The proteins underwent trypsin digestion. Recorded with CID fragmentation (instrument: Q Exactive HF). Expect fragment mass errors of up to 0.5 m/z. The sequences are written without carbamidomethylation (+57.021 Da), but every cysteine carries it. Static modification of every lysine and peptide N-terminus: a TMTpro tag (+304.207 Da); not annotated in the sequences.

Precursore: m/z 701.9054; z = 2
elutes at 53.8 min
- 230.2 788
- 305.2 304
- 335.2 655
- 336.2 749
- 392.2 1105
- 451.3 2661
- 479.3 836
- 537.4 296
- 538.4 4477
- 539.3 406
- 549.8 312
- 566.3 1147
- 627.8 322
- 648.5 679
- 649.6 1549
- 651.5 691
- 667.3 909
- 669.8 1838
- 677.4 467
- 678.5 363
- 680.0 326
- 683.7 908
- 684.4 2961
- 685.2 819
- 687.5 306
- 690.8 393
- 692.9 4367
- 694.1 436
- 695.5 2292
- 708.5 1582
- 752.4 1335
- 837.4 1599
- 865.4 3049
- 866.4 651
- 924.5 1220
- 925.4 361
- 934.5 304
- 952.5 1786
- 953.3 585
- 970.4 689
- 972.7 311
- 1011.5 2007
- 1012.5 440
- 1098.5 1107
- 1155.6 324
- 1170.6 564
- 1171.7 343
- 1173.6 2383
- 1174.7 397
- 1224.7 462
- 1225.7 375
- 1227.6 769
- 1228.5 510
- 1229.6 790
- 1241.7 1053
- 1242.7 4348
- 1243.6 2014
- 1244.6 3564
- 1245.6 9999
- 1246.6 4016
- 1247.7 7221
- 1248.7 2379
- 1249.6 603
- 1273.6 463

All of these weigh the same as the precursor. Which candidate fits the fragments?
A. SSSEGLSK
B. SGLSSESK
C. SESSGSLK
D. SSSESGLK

A - SSSEGLSK. Matches among the b and y ions: 14 for A, 8 for B, 8 for C and 10 for D.

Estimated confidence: 0.99
Explained peaks: [(538.4, "y2"), (651.5, "y3"), (708.5, "y4"), (837.4, "y5"), (924.5, "y6"), (1011.5, "y7"), (392.2, "b1"), (479.3, "b2"), (566.3, "b3"), (695.5, "b4"), (752.4, "b5"), (865.4, "b6"), (952.5, "b7"), (677.4, "b4-H2O"), (934.5, "b7-H2O"), (451.3, "y1 or a2"), (692.9, "prec-H2O 2+"), (539.3, "y2 13C"), (866.4, "b6 13C"), (925.4, "y6 13C"), (953.3, "b7 13C"), (1012.5, "y7 13C")]